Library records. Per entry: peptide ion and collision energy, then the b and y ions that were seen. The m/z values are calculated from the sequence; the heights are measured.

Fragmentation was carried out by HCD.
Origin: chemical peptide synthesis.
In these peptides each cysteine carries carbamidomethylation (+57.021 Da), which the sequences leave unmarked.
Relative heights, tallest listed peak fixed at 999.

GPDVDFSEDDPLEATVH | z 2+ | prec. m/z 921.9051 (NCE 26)
- 155.0815 133 <b2+>
- 156.0768 719 <y1+>
- 255.1452 203 <y2+>
- 270.1085 999 <b3+>
- 356.1928 260 <y3+>
- 369.1768 420 <b4+>
- 427.2299 324 <y4+>
- 484.2038 543 <b5+>
- 556.2725 179 <y5+>
- 631.2722 341 <b6+>
- 669.3566 31 <y6+>
- 680.3068 17 <y12++>
- 718.3043 118 <b7+>
- 766.4094 774 <y7+>
- 787.3545 42 <y14++>
- 847.3469 103 <b8+>
- 881.4363 236 <y8+>
- 893.3943 49 <y16++>
- 962.3738 109 <b9+>
- 996.4633 328 <y9+>
- 1077.4008 239 <b10+>
- 1125.5059 314 <y10+>
- 1174.4535 9 <b11+>
- 1212.5378 736 <y11+>
- 1287.5376 55 <b12+>
- 1359.6063 381 <y12+>
- 1416.5802 52 <b13+>
- 1474.6333 497 <y13+>
- 1487.6173 34 <b14+>
- 1573.7017 66 <y14+>
- 1588.6649 20 <b15+>
- 1687.7334 36 <b16+>
- 1688.7286 69 <y15+>

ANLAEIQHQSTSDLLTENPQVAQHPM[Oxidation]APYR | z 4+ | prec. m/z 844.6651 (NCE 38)
- 175.1190 168 <y1+>
- 186.0873 999 <b2+>
- 299.1714 533 <b3+>
- 370.2085 111 <b4+>
- 375.6838 72 <y6++>
- 435.2350 225 <y3+>
- 439.2299 37 <b8++>
- 444.2133 77 <y7++>
- 470.9031 50 <y12+++>
- 499.2511 116 <b5+>
- 506.2722 184 <y4+>
- 543.7611 96 <y9++>
- 593.2953 97 <y10++>
- 597.2991 52 <b11++>
- 612.3351 49 <b6+>
- 653.3076 60 <y5+>
- 657.3246 65 <y11++>
- 698.3286 100 <b13++>
- 699.3458 25 <y18+++>
- 705.8510 429 <y12++>
- 750.3604 641 <y6+>
- 762.8724 73 <y13++>
- 827.3937 44 <y14++>
- 877.4526 78 <b8+>
- 877.9176 42 <y15++>
- 879.4222 40 <y23+++>
- 887.4193 275 <y7+>
- 934.4596 75 <y16++>
- 1005.5112 99 <b9+>
- 1015.4778 122 <y8+>
- 1086.5149 251 <y9+>
- 1092.5432 64 <b10+>
- 1185.5834 105 <y10+>
- 1313.6420 38 <y11+>
- 1313.6465 38 <b24++>
- 1395.6499 145 <b13+>
- 1410.6947 50 <y12+>
- 1508.7340 60 <b14+>

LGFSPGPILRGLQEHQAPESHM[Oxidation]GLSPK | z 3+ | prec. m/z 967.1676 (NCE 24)
- 147.1128 90 <y1+>
- 171.1128 64 <b2+>
- 244.1656 292 <y2+>
- 318.1812 126 <b3+>
- 331.1976 195 <y3+>
- 405.2133 160 <b4+>
- 501.3031 43 <y5+>
- 648.3385 52 <y6+>
- 649.3139 67 <y12++>
- 717.8433 143 <y13++>
- 785.3975 58 <y7+>
- 801.9412 260 <b15++>
- 865.9705 675 <b16++>
- 872.4294 115 <y8+>
- 901.4890 999 <b17++>
- 931.4467 129 <y17++>
- 1001.4720 60 <y9+>
- 1014.5367 79 <b19++>
- 1098.5248 621 <y10+>
- 1126.5822 101 <b21++>
- 1169.5619 340 <y11+>
- 1171.1077 78 <y21++>
- 1199.6184 92 <y22++>
- 1200.0999 140 <b22++>
- 1208.7150 47 <b12+>
- 1248.1448 479 <y23++>
- 1291.6609 55 <y24++>
- 1297.6205 124 <y12+>
- 1465.8162 108 <b14+>

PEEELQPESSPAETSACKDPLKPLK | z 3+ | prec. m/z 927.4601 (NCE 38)
- 147.1128 215 <y1+>
- 227.1026 831 <b2+>
- 260.1969 176 <y2+>
- 356.1452 661 <b3+>
- 357.2496 999 <y3+>
- 485.1878 714 <b4+>
- 485.3446 153 <y4+>
- 598.2719 288 <b5+>
- 695.4814 441 <y6+>
- 726.3304 137 <b6+>
- 810.5084 40 <y7+>
- 827.9453 69 <y15++>
- 1028.0250 67 <y19++>
- 1169.6711 41 <y10+>
- 1256.7031 65 <y11+>
- 1357.7509 79 <y12+>
- 1654.8833 65 <y15+>

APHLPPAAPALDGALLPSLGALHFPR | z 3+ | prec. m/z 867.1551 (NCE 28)
- 169.0972 31 <b2+>
- 175.1190 9 <y1+>
- 272.1717 75 <y2+>
- 306.1561 125 <b3+>
- 378.2136 6 <b8++>
- 399.2245 12 <y7++>
- 419.2401 466 <y3+>
- 426.7400 13 <b9++>
- 455.7665 19 <y8++>
- 462.2585 19 <b10++>
- 499.2825 13 <y9++>
- 516.2929 21 <b5+>
- 518.8005 30 <b11++>
- 547.8089 540 <y10++>
- 556.2991 101 <y4+>
- 576.3140 23 <b12++>
- 604.3510 127 <y11++>
- 604.8248 253 <b13++>
- 613.3456 14 <b6+>
- 640.3433 567 <b14++>
- 660.8929 28 <y12++>
- 669.3831 43 <y5+>
- 684.3828 32 <b7+>
- 696.4115 9 <y13++>
- 696.8853 383 <b15++>
- 724.9222 18 <y14++>
- 740.4202 32 <y6+>
- 753.4274 122 <b16++>
- 755.4199 76 <b8+>
- 797.4417 136 <y7+>
- 845.4698 9 <b18++>
- 910.5258 36 <y8+>
- 923.0227 25 <y18++>
- 923.5098 55 <b10+>
- 958.5413 7 <y19++>
- 966.0411 10 <b21++>
- 994.0598 12 <y20++>
- 997.5578 51 <y9+>
- 1036.5939 19 <b11+>
- 1042.5862 45 <y21++>
- 1091.1125 791 <y22++>
- 1094.6106 999 <y10+>
- 1147.6547 30 <y23++>
- 1151.6207 22 <b12+>
- 1164.6467 15 <b24++>
- 1207.6946 109 <y11+>
- 1216.1841 14 <y24++>
- 1279.6793 81 <b14+>
- 1320.7787 35 <y12+>
- 1392.7634 67 <b15+>
- 1448.8373 20 <y14+>
- 1505.8475 89 <b16+>
- 1563.8641 11 <y15+>

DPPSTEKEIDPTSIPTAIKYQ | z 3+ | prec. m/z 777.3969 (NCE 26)
- 147.0764 876 <y1+>
- 213.0870 136 <b2+>
- 310.1397 74 <y2+>
- 410.7318 579 <y7++>
- 438.2347 134 <y3+>
- 499.2455 50 <b9++>
- 605.2853 52 <b11++>
- 655.8091 70 <b12++>
- 699.3252 151 <b13++>
- 723.4036 57 <y6+>
- 755.8672 75 <b14++>
- 820.4564 999 <y7+>
- 997.4836 155 <b9+>
- 1059.5519 134 <y19++>
- 1112.5106 137 <b10+>

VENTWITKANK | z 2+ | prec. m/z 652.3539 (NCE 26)
- 147.1128 287 <y1+>
- 229.1183 523 <b2+>
- 261.1557 212 <y2+>
- 332.1928 173 <y3+>
- 343.1612 266 <b3+>
- 444.2089 230 <b4+>
- 460.2878 177 <y4+>
- 538.2984 999 <y9++>
- 561.3355 531 <y5+>
- 602.8196 477 <y10++>
- 630.2882 189 <b5+>
- 674.4196 747 <y6+>
- 743.3723 51 <b6+>
- 860.4988 766 <y7+>
- 961.5466 302 <y8+>
- 972.5149 54 <b8+>
- 1043.5520 148 <b9+>
- 1075.5895 545 <y9+>
- 1157.5950 171 <b10+>

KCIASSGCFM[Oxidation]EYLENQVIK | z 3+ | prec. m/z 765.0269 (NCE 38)
- 147.1128 999 <y1+>
- 237.1307 73 <b4++>
- 260.1969 470 <y2+>
- 289.1329 261 <b2+>
- 359.2653 272 <y3+>
- 402.2169 275 <b3+>
- 473.2541 279 <b4+>
- 487.3239 128 <y4+>
- 560.2861 179 <b5+>
- 601.3668 440 <y5+>
- 647.3181 202 <b6+>
- 704.3396 284 <b7+>
- 730.4094 728 <y6+>
- 843.4935 740 <y7+>
- 864.3702 677 <b8+>
- 1006.5568 388 <y8+>
- 1011.4387 369 <b9+>
- 1135.5994 277 <y9+>

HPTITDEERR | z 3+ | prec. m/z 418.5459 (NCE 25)
- 166.1137 39 <y2++>
- 175.1190 24 <y1+>
- 230.6350 73 <y3++>
- 235.1190 98 <b2+>
- 275.6528 1 <b5++>
- 295.1562 113 <y4++>
- 331.2201 24 <y2+>
- 336.1666 3 <b3+>
- 352.6697 3 <y5++>
- 403.1936 11 <y6++>
- 449.2507 4 <b4+>
- 459.7356 35 <y7++>
- 460.2627 2 <y3+>
- 510.2594 159 <y8++>
- 540.2595 8 <b9++>
- 558.7858 999 <y9++>
- 589.3052 13 <y4+>
- 665.3253 18 <b6+>
- 704.3322 3 <y5+>
- 794.3679 11 <b7+>
- 805.3799 6 <y6+>
- 918.4639 2 <y7+>
- 923.4105 6 <b8+>

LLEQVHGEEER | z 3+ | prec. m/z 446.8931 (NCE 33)
- 175.1190 279 <y1+>
- 227.1754 145 <b2+>
- 304.1616 181 <y2+>
- 378.6672 802 <y6++>
- 428.2014 190 <y7++>
- 433.2041 114 <y3+>
- 492.2307 86 <y8++>
- 556.7520 407 <y9++>
- 562.2467 99 <y4+>
- 613.2940 386 <y10++>
- 619.2682 999 <y5+>
- 756.3271 821 <y6+>
- 855.3955 265 <y7+>
- 983.4541 62 <y8+>
- 1112.4967 8 <y9+>